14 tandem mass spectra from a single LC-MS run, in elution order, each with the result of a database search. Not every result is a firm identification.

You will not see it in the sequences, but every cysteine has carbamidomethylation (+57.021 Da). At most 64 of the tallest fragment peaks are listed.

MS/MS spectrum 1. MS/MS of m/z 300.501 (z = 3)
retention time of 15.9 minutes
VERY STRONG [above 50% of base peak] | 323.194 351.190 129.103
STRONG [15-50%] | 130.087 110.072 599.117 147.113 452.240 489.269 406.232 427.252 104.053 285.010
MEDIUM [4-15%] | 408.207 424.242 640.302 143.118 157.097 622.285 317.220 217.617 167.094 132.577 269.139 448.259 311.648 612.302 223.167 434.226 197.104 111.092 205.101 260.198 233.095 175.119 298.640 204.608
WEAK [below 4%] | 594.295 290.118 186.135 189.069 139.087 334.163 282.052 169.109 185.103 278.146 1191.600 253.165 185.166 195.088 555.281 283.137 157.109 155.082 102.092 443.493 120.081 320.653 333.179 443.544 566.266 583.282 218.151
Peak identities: 147.113 is y1 +K | 260.198 is y2 +L | 317.220 is y3 +G | 448.259 is y4 +M | 351.190 is b3 +RGH | 452.240 is b4 +T | 583.282 is b5 +M | 640.302 is b6 +G | 320.653 is b6^2+ | 129.103 is y1-H2O | 130.087 is y1-NH3 | 197.104 is b2-NH3 | 333.179 is b3-H2O | 334.163 is b3-NH3 | 167.094 is b3-H2O^2+ | 434.226 is b4-H2O | 217.617 is b4-H2O^2+ | 283.137 is b5-H2O^2+ | 622.285 is b6-H2O | 311.648 is b6-H2O^2+ | 186.135 is a2 | 323.194 is a3 | 424.242 is a4 | 555.281 is a5 | 612.302 is a6 | 189.069 is int(MG) | 195.088 is int(GH) | 205.101 is int(TM-CO) | 233.095 is int(TM) | 290.118 is int(TMG) | 104.053 is imm M | 110.072 is imm H
Proposed peptides:
1. RGHTMGLK 99%

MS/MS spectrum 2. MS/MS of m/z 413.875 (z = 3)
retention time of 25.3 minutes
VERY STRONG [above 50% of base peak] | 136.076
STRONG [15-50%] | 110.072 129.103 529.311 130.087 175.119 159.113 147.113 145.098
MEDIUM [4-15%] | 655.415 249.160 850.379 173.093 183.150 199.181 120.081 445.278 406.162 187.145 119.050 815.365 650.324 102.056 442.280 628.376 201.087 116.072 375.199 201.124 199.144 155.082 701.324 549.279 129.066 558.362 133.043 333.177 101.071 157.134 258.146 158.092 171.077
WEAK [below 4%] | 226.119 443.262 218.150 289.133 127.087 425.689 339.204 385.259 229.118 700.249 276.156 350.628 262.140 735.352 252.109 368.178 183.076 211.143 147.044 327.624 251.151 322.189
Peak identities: 147.113 is y1 +K | 262.140 is y2 +D | 333.177 is y3 +A | 735.352 is y6 +NCK | 368.178 is y6^2+ | 850.379 is y7 +D | 425.689 is y7^2+ | 129.103 is y1-H2O | 130.087 is y1-NH3 | 443.262 is y4-H2O | 249.160 is a2 | 133.043 is imm C(cam) | 136.076 is imm Y
Proposed peptides:
1. YLIDNCKADK 99%

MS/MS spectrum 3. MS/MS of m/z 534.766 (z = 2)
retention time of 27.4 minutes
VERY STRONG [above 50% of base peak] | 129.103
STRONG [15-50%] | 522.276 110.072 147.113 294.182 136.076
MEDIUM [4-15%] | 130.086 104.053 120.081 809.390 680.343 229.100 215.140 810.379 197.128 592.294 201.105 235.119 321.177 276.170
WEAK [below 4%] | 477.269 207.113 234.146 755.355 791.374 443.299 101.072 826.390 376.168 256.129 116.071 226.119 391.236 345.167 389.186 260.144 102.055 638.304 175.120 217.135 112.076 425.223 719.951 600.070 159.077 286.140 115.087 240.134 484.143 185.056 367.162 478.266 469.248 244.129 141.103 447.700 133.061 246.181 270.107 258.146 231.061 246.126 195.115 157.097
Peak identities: 147.113 is y1 +K | 294.182 is y2 +F | 425.223 is y3 +M | 522.276 is y4 +P | 680.343 is y6 +SA | 809.390 is y7 +E | 469.248 is y8^2+ +K | 260.144 is b2 +MK | 389.186 is b3 +E | 129.103 is y1-H2O | 130.086 is y1-NH3 | 276.170 is y2-H2O | 791.374 is y7-H2O | 256.129 is int(SAP) | 376.168 is int(PMF) | 102.055 is imm E | 104.053 is imm M | 120.081 is imm F
Proposed peptides:
1. MKESAPMFK 99%

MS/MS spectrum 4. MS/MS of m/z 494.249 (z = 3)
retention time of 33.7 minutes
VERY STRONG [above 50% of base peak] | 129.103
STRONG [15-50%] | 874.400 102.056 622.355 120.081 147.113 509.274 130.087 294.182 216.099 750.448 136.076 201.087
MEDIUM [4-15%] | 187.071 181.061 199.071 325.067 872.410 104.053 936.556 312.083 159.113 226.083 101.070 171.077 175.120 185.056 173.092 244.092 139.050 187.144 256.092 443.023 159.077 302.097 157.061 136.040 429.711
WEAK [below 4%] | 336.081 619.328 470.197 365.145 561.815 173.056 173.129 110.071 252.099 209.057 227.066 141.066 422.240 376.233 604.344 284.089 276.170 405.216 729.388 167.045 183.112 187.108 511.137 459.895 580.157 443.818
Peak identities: 147.113 is y1 +K | 294.182 is y2 +F | 422.240 is y3 +Q | 509.274 is y4 +S | 622.355 is y5 +L | 750.448 is y6 +K | 936.556 is y8 +SV | 561.815 is y10^2+ +GE | 619.328 is y11^2+ +D | 244.092 is b2 +NE | 129.103 is y1-H2O | 130.087 is y1-NH3 | 276.170 is y2-H2O | 405.216 is y3-NH3 | 604.344 is y5-H2O | 226.083 is b2-H2O | 227.066 is b2-NH3 | 216.099 is a2 | 284.089 is int(EDG-H2O) | 302.097 is int(EDG) | 101.070 is imm Q | 102.056 is imm E | 120.081 is imm F
Proposed peptides:
1. NEDGESVKLSQFK 99%

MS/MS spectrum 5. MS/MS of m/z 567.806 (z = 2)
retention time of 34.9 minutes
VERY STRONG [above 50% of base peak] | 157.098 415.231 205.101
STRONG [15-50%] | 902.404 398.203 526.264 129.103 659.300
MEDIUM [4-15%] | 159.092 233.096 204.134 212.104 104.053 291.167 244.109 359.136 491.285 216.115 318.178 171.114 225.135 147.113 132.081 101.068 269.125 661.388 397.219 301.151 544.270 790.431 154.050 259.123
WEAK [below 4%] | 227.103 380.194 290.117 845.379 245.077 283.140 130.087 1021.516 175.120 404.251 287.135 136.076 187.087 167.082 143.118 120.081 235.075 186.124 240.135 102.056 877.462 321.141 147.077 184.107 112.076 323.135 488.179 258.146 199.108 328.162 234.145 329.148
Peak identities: 147.113 is y1 +K | 234.145 is y2 +S | 291.167 is y3 +G | 404.251 is y4 +I | 491.285 is y5 +S | 661.388 is y7 +GL | 790.431 is y8 +E | 877.462 is y9 +S | 1021.516 is y11 +GS | 171.114 is b2 +LG | 258.146 is b3 +S | 129.103 is y1-H2O | 130.087 is y1-NH3 | 240.135 is b3-H2O | 143.118 is a2 | 102.056 is imm E
Proposed peptides:
1. LGSSEGLSIGSK 90%
Probably co-isolated: TMGWDEPNGK (2+, m/z 567.75): 204.134 is y2 | 233.096 is b2 | 290.117 is b3 | 318.178 is y3 | 415.231 is y4 | 544.270 is y5 | 659.300 is y6 | 845.379 is y7 | 902.404 is y8

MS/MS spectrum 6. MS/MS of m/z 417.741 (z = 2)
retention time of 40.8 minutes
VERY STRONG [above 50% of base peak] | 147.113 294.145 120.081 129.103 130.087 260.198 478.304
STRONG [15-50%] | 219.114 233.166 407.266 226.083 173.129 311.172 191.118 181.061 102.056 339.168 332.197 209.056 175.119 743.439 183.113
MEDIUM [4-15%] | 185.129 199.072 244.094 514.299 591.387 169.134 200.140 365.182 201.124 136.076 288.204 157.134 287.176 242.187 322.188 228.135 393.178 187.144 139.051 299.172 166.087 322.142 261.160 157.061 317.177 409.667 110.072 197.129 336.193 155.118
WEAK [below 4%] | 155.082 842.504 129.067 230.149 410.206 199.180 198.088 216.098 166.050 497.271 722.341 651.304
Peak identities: 147.113 is y1 +K | 260.198 is y2 +I | 407.266 is y3 +F | 478.304 is y4 +A | 591.387 is y5 +I | 244.094 is b2 +EN | 129.103 is y1-H2O | 130.087 is y1-NH3 | 242.187 is y2-H2O | 226.083 is b2-H2O | 339.168 is b3-H2O | 410.206 is b4-H2O | 102.056 is a1 | 216.098 is a2 | 157.134 is int(IA-CO) | 185.129 is int(IA) | 191.118 is int(AF-CO) | 200.140 is int(NI-CO) | 219.114 is int(AF) | 228.135 is int(NI) | 233.166 is int(FI-CO) | 261.160 is int(FI) | 299.172 is int(NIA) | 332.197 is int(IAF) | 120.081 is imm F
Proposed peptides:
1. ENIAFIK 99%

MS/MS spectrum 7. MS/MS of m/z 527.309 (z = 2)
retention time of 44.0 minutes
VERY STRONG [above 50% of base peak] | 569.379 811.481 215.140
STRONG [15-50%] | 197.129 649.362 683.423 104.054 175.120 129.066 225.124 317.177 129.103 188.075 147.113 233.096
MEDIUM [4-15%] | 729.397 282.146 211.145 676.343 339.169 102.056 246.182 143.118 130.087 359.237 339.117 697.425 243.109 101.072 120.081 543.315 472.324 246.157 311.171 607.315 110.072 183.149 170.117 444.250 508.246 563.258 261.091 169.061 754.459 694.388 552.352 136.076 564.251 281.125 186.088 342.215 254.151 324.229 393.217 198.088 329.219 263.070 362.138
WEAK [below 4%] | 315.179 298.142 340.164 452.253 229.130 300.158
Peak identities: 175.120 is y1 +R | 246.157 is y2 +A | 359.237 is y3 +L | 472.324 is y4 +L | 569.379 is y5 +P | 683.423 is y6 +N | 342.215 is y6^2+ | 754.459 is y7 +A | 811.481 is y8 +G | 300.158 is b3 +EIG | 229.130 is y2-NH3 | 552.352 is y5-NH3 | 225.124 is b2-H2O | 282.146 is b3-H2O | 102.056 is a1 | 215.140 is a2 | 101.072 is int(GA-CO) | 129.066 is int(GA) | 183.149 is int(PL-CO) | 186.088 is int(AN) | 211.145 is int(PL) | 243.109 is int(GAN) | 324.229 is int(PLL) | 340.164 is int(GANP)
Proposed peptides:
1. EIGANPLLAR 99%

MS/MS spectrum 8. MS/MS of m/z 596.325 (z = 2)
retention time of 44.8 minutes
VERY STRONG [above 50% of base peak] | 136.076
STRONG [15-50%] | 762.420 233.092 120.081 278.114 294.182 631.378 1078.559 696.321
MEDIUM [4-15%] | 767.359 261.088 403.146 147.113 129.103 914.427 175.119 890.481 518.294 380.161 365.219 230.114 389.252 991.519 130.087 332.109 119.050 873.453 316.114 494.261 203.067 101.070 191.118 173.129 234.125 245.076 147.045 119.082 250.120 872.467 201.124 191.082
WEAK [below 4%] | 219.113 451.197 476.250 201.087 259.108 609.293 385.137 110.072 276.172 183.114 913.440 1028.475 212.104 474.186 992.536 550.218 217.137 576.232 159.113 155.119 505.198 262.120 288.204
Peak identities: 175.119 is y1 +R | 288.204 is y2 +I | 389.252 is y3 +T | 518.294 is y4 +E | 631.378 is y5 +I | 762.420 is y6 +M | 890.481 is y7 +Q | 991.519 is y8 +T | 1078.559 is y9 +S | 201.124 is b2 +IS | 872.467 is y7-H2O | 873.453 is y7-NH3 | 183.114 is b2-H2O | 173.129 is a2 | 101.070 is imm Q
Proposed peptides:
1. ISTQMIETIR 99%
Probably co-isolated: YNFASDEAFK (2+, m/z 596.27): 147.113 is y1 | 278.114 is b2 | 294.182 is y2 | 365.219 is y3 | 494.261 is y4 | 609.293 is y5 | 696.321 is y6 | 767.359 is y7 | 914.427 is y8 | 1028.475 is y9

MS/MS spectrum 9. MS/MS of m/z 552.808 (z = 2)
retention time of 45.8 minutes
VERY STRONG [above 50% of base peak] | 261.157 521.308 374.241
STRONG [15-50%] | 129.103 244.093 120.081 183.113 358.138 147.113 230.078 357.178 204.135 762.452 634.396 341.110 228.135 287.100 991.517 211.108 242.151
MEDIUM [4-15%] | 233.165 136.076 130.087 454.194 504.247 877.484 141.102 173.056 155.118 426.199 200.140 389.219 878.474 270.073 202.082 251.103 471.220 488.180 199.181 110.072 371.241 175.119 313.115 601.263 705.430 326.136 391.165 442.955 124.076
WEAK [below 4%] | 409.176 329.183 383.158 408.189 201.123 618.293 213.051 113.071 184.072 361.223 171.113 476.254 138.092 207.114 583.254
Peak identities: 147.113 is y1 +K | 204.135 is y2 +G | 261.157 is y3 +G | 374.241 is y4 +I | 521.308 is y5 +F | 634.396 is y6 +I | 705.430 is y7 +A | 762.452 is y8 +G | 877.484 is y9 +D | 991.517 is y10 +N | 228.135 is b2 +IN | 471.220 is b5 +DGA | 129.103 is y1-H2O | 130.087 is y1-NH3 | 211.108 is b2-NH3 | 326.136 is b3-NH3 | 383.158 is b4-NH3 | 454.194 is b5-NH3 | 200.140 is a2 | 171.113 is int(IG) | 173.056 is int(DG) | 202.082 is int(ND-CO) | 230.078 is int(ND) | 242.151 is int(GAI) | 244.093 is int(DGA) | 287.100 is int(NDG) | 357.178 is int(DGAI) | 358.138 is int(NDGA) | 389.219 is int(GAIF) | 120.081 is imm F
Proposed peptides:
1. INDGAIFIGGK 99%

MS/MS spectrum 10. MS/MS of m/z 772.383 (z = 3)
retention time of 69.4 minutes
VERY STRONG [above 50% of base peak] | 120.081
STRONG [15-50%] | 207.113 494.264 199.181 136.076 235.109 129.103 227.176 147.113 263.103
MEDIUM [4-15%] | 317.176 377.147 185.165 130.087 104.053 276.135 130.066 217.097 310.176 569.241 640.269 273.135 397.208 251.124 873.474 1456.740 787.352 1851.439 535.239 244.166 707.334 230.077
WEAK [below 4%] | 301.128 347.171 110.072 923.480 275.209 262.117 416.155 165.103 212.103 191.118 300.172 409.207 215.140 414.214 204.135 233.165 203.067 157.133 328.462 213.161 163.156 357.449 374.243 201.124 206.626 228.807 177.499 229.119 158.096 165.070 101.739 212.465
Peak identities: 147.113 is y1 +K | 310.176 is y2 +Y | 397.208 is y3 +S | 494.264 is y4 +P | 923.480 is y8 | 707.334 is y12^2+ | 263.103 is b2 +FD | 377.147 is b3 +N | 129.103 is y1-H2O | 130.087 is y1-NH3 | 235.109 is a2 | 199.181 is int(LL-CO) | 201.124 is int(ID-CO) | 203.067 is int(SD) | 227.176 is int(LL) | 229.119 is int(ID) | 230.077 is int(DN) | 273.135 is int(NW-CO) | 300.172 is int(WL) | 301.128 is int(NW) | 414.214 is int(NWL) | 416.155 is int(DNW) | 104.053 is imm M | 120.081 is imm F | 136.076 is imm Y
Proposed peptides:
1. FDNWLLIIDDM[Oxidation]SDKVPSYK 90%

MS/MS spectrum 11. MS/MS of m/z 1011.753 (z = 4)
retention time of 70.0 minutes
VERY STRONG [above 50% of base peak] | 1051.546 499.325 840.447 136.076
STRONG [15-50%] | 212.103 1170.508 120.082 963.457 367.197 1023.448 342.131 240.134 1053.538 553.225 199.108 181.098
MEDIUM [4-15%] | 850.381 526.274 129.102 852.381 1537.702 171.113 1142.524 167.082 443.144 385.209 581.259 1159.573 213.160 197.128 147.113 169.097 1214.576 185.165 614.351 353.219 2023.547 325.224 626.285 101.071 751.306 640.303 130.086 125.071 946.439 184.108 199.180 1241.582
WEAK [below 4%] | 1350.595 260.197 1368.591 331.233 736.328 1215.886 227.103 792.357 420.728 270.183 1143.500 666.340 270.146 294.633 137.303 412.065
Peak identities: 147.113 is y1 +K | 260.197 is y2 +L | 331.233 is y3 +A | 499.325 is y5 +PA | 614.351 is y6 +D | 840.447 is y8 +PE | 420.728 is y8^2+ | 1051.546 is y10 +PN | 526.274 is y10^2+ | 213.160 is b2 +VL | 270.183 is b3 +G | 385.209 is b4 +D | 736.328 is b7 +M[Oxidation]GF | 850.381 is b8 +N | 963.457 is b9 +I | 129.102 is y1-H2O | 130.086 is y1-NH3 | 367.197 is b4-H2O | 946.439 is b9-NH3 | 1159.573 is b11-H2O | 1214.576 is b22-H2O^2+ | 185.165 is a2 | 169.097 is int(PA) | 171.113 is int(LG) | 181.098 is int(PT-H2O) | 184.108 is int(PN-CO) | 197.128 is int(VP) | 199.108 is int(PT) | 212.103 is int(PN) | 227.103 is int(PE) | 240.134 is int(PAA) | 342.131 is int(EPD) | 353.219 is int(PAAL) | 553.225 is int(PNPED) | 581.259 is int(PEDPAA) | 640.303 is int(PEQRE) | 101.071 is imm Q | 120.082 is imm F | 136.076 is imm Y
Proposed peptides:
1. VLGDM[Oxidation]GFNILTVPEQREPDGNFPTVSYPNPEDPAALK 90%

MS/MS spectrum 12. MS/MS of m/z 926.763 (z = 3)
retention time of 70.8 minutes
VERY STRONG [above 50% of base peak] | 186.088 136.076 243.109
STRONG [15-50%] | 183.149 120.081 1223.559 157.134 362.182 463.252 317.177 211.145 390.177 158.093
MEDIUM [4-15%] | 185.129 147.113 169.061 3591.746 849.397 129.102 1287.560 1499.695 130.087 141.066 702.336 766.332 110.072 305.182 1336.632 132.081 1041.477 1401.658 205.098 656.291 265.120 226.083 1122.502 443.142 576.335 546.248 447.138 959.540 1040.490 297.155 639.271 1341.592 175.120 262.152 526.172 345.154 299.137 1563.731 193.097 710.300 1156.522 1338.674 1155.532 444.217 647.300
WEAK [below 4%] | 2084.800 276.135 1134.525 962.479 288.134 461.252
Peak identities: 175.120 is y1 +R | 262.152 is y2 +S | 205.098 is y3^2+ +M[Oxidation] | 546.248 is y4 +H | 766.332 is y6 +GY | 1287.560 is y10 | 1563.731 is y12 +YI | 186.088 is b2 +NA | 243.109 is b3 +G | 390.177 is b4 +F | 702.336 is y6-CH4SO | 1223.559 is y10-CH4SO | 169.061 is b2-NH3 | 226.083 is b3-NH3 | 158.093 is a2 | 362.182 is a4 | 183.149 is int(PI-CO) | 211.145 is int(PI) | 276.135 is int(AGF) | 656.291 is int(PITNDD) | 110.072 is imm H | 120.081 is imm F | 136.076 is imm Y
Proposed peptides:
1. NAGFVPITNDDAYITCLFGYHM[Oxidation]SR 90%
Probably co-isolated: AIESDDPIIGYYTWDGDEYISASAK (3+, m/z 927.10): 147.113 is y1 | 185.129 is b2 | 305.182 is y3 | 463.252 is y5 | 576.335 is y6 | 1040.490 is y10 | 1341.592 is y12

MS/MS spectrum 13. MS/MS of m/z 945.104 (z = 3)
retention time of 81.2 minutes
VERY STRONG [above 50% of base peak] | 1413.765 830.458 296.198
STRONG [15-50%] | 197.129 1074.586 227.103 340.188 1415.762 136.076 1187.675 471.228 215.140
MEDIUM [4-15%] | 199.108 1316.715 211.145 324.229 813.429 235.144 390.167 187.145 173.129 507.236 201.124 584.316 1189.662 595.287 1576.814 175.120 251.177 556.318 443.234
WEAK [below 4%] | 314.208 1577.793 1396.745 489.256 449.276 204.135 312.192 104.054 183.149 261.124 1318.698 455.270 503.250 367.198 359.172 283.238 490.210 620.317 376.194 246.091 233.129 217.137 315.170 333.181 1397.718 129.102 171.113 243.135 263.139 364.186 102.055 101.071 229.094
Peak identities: 204.135 is y2 +GK | 367.198 is y3 +Y | 595.287 is y5 +NN | 171.113 is b2 +VA | 129.102 is y1-H2O | 101.071 is imm Q | 102.055 is imm E | 104.054 is imm M | 136.076 is imm Y
Proposed peptides:
1. VAYDMGGVMEQVSLENMAEAINNYGK 60%
Probably co-isolated: ITVYPEIMIPLIMNSR (2+, m/z 945.52): 175.120 is y1 | 215.140 is b2 | 314.208 is b3 | 376.194 is y3 | 507.236 is y4 | 620.317 is y5 | 830.458 is y7 | 1074.586 is y9 | 1316.715 is y11 | 1413.765 is y12 | 1576.814 is y13

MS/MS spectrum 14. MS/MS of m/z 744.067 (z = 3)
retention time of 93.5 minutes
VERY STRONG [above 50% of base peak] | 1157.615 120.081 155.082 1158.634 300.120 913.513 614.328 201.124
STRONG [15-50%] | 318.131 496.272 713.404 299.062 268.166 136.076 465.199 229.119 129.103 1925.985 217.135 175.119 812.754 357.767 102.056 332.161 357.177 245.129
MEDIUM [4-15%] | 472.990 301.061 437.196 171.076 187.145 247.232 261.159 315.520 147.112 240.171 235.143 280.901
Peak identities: 175.119 is y1 +R | 614.328 is y4 +YLY | 713.404 is y5 +V | 913.513 is y7 +SL | 318.131 is b3 +TSE | 465.199 is b4 +F | 171.076 is b2-H2O | 300.120 is b3-H2O | 155.082 is int(PG) | 201.124 is int(SL) | 217.135 is int(PF-CO) | 229.119 is int(ID) | 245.129 is int(PF) | 261.159 is int(FI) | 268.166 is int(IPG) | 332.161 is int(PFS) | 102.056 is imm E | 120.081 is imm F | 136.076 is imm Y
Proposed peptides:
1. TSEFIPGLIDPFSLVYLYR 90%

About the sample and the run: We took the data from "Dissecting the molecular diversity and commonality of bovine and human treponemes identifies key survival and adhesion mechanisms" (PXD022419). The sample: material: cell pellet. The proteins had been digested by trypsin. The experiment used Q Exactive as its mass spectrometer.